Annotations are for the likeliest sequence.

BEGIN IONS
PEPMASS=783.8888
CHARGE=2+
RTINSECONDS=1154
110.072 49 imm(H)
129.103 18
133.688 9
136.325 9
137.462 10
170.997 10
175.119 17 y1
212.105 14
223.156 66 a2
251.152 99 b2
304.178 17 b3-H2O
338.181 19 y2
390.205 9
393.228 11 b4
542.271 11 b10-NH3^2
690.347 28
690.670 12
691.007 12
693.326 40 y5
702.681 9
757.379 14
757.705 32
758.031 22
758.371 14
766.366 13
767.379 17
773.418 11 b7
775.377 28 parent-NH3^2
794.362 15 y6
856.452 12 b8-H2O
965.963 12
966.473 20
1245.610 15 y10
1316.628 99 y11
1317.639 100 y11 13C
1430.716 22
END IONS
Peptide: HLAAH[Oxidation]NLTPEEYR
Confidence: 70%

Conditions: Conditions of this sample: material: cells; genotype: wild type; treatment: electron donor: methanol; dose: 20 mM; medium: sulfate basal medium with cobalt and vitamin B12; time: mid-exponential phase. Enzyme used for proteolysis: trypsin. The instrument was Orbitrap Exploris 480, and the fragmentation method was HCD.